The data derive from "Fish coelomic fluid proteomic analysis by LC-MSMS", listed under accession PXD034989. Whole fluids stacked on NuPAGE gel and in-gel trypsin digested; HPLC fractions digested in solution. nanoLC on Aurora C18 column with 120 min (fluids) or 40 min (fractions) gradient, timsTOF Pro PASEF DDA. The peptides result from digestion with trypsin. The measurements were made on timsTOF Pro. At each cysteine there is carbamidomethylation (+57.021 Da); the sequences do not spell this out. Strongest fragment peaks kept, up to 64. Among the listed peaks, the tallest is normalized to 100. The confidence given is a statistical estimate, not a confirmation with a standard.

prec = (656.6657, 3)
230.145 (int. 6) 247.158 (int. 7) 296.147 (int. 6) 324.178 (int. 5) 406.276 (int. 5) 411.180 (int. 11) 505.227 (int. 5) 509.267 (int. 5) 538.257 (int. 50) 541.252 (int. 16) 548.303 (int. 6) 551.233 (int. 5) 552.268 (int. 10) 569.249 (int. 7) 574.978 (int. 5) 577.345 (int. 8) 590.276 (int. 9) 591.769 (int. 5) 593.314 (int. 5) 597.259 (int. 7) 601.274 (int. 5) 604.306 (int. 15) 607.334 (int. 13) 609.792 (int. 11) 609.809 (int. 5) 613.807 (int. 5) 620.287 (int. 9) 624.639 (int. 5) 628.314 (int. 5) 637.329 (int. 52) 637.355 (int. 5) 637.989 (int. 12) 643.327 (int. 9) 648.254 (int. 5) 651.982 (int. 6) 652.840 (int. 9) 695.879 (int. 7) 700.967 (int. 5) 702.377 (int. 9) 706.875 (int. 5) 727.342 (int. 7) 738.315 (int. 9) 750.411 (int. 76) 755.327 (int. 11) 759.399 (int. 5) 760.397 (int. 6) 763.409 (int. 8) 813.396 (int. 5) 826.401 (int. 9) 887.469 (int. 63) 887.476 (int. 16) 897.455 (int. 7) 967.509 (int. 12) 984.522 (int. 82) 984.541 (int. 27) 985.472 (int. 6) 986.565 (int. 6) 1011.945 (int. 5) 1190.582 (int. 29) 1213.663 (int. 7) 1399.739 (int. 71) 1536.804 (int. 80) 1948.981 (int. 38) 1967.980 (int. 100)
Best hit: GTSWHWTKPHLVYEAR (confidence 0.99)
Modified residues: none
Elemental formula: C92H130N26O23
Monoisotopic mass: 1966.9802 Da
Matched intensity: 60%
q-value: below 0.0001
Stretches of unproven order: G1-W4, T7-K8, Y13-R16
Ion assignments:
230.145 (int. 6)[?] 247.158 (int. 7)[?] 296.147 (int. 6)[?] 324.178 (int. 5)[?] 406.276 (int. 5)[?] 411.180 (int. 11)[?] 505.227 (int. 5)[?] 509.267 (int. 5)[?] 538.257 (int. 50)[y4] 541.252 (int. 16)[a5] 548.303 (int. 6)[y9-NH3^2] 551.233 (int. 5)[b5-H2O] 552.268 (int. 10)[?] 569.249 (int. 7)[b5] 574.978 (int. 5)[?] 577.345 (int. 8)[?] 590.276 (int. 9)[?] 591.769 (int. 5)[?] 593.314 (int. 5)[?] 597.259 (int. 7)[internal-SWHW] 601.274 (int. 5)[b10-NH3^2] 604.306 (int. 15)[?] 607.334 (int. 13)[y10^2] 609.792 (int. 11)[b10^2] 609.809 (int. 5)[?] 613.807 (int. 5)[?] 620.287 (int. 9)[?] 624.639 (int. 5)[?] 628.314 (int. 5)[?] 637.329 (int. 52)[y5] 637.355 (int. 5)[?] 637.989 (int. 12)[?] 643.327 (int. 9)[?] 648.254 (int. 5)[?] 651.982 (int. 6)[?] 652.840 (int. 9)[?] 695.879 (int. 7)[?] 700.967 (int. 5)[?] 702.377 (int. 9)[?] 706.875 (int. 5)[b12-H2O^2] 727.342 (int. 7)[?] 738.315 (int. 9)[?] 750.411 (int. 76)[y6] 755.327 (int. 11)[b6] 759.399 (int. 5)[?] 760.397 (int. 6)[y12-NH3^2] 763.409 (int. 8)[?] 813.396 (int. 5)[?] 826.401 (int. 9)[?] 887.469 (int. 63)[?] 887.476 (int. 16)[y7] 897.455 (int. 7)[?] 967.509 (int. 12)[y8-NH3] 984.522 (int. 82)[y8] 984.541 (int. 27)[?] 985.472 (int. 6)[?] 986.565 (int. 6)[?] 1011.945 (int. 5)[?] 1190.582 (int. 29)[?] 1213.663 (int. 7)[y10] 1399.739 (int. 71)[y11] 1536.804 (int. 80)[y12] 1948.981 (int. 38)[?] 1967.980 (int. 100)[parent]